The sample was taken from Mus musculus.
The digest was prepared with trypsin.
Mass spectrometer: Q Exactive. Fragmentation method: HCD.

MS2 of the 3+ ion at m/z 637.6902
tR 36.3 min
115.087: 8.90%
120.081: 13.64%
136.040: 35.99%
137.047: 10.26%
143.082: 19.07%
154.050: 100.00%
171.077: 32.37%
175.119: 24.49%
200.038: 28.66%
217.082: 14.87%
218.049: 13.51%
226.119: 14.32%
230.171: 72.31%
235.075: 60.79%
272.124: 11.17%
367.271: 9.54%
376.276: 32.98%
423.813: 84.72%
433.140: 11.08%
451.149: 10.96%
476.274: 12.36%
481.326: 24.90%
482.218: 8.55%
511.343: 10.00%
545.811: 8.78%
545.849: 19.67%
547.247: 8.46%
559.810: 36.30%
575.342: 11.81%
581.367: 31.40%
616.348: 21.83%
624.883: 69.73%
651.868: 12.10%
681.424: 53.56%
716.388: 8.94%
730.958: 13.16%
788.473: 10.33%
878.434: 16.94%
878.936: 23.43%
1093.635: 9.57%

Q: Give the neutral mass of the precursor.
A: 1910.049 Da = 3 × (m/z − 1.00728).

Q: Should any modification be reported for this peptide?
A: Yes, report oxidation on M2, a TMT 6/10/11-plex tag on K12 and a TMT 6/10/11-plex tag on K13.

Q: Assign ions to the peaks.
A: 376.276 -> y1 +K[+229.1629], 367.271 -> y2²⁺ +K[+229.1629], 423.813 -> y3²⁺ +I, 481.326 -> y4²⁺ +D, 545.849 -> y5²⁺ +E, 581.367 -> y6²⁺ +A, 624.883 -> y7²⁺ +S, 681.424 -> y8²⁺ +L, 730.958 -> y9²⁺ +V, 788.473 -> y10²⁺ +D, 235.075 -> b2 +SM[+15.9949], 451.149 -> b4 +TD, 171.077 -> b2-CH4SO, 272.124 -> b3-CH4SO, 433.140 -> b4-H2O, 217.082 -> TD internal, 230.171 -> tag ion

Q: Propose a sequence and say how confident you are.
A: SM[+15.9949]TDVLSAEDIK[+229.1629]K[+229.1629]
Confidence: secure

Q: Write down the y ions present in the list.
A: y1, y2, y3, y4, y5, y6, y7, y8, y9 and y10.

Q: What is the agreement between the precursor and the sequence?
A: Compared with the calculated m/z (637.6885), the error amounts to +2.7 ppm.

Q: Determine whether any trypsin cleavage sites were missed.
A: The sequence shows 1: after K12.

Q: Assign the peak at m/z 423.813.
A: mz=423.813; ion=y3²⁺; description=the last 3 residues (IKK), charge 2+